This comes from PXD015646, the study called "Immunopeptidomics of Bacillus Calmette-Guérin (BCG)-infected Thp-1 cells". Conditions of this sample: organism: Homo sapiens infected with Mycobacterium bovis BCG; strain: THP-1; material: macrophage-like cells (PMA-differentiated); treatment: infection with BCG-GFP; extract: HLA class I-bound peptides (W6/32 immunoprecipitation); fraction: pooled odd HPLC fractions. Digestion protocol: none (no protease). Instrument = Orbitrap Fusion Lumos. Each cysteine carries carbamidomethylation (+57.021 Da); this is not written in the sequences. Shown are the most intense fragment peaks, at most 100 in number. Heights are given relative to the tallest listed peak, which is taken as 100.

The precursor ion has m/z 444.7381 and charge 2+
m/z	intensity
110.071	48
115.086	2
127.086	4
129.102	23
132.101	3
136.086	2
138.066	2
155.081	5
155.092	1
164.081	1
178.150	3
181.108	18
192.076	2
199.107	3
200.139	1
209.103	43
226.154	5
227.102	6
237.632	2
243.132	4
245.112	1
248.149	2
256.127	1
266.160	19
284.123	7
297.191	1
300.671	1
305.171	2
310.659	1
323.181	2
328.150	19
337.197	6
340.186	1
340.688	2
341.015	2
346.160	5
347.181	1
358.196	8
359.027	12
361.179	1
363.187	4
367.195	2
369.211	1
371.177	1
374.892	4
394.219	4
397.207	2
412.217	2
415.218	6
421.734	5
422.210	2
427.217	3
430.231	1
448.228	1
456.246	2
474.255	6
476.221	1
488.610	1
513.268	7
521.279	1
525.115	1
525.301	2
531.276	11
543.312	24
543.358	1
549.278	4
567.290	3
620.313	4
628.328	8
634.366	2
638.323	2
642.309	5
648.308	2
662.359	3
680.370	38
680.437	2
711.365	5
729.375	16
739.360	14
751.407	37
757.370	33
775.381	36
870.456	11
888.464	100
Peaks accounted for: 132.10 -> y1; 358.20 -> y3; 415.22 -> y4; 543.31 -> y5; 680.37 -> y6; 340.69 -> y6++; 751.41 -> y7; 209.10 -> b2; 346.16 -> b3; 474.26 -> b4; 237.63 -> b4++; 531.28 -> b5; 628.33 -> b6; 757.37 -> b7; 243.13 -> y2-H2O; 340.19 -> y3-H2O; 397.21 -> y4-H2O; 525.30 -> y5-H2O; 662.36 -> y6-H2O; 328.15 -> b3-H2O; 456.25 -> b4-H2O; 513.27 -> b5-H2O; 739.36 -> b7-H2O; 181.11 -> a2; 729.38 -> a7; 888.46 -> precursor; 127.09 -> int. GP-CO; 155.08 -> int. GP; 199.11 -> int. PE-CO; 227.10 -> int. PE; 266.16 -> int. HK; 284.12 -> int. GPE; 323.18 -> int. HKG; 337.20 -> int. AHK; 394.22 -> int. AHKG; 412.22 -> int. KGPE; 110.07 -> immonium H
Assignment: HAHKGPEL
Assignment confidence: very strong
Modified residues: none; Formula: C39H61N13O11; Theoretical neutral mass: 887.4613 Da; Mass error: +0.3 ppm; Matched intensity: 75%; Source protein: Uncharacterized protein SLC67A1-AS (SLC67A1-AS, Q8N1D0); Location: 204-211; Measured neutral mass: 887.462 Da; Residues whose order the peaks leave open: none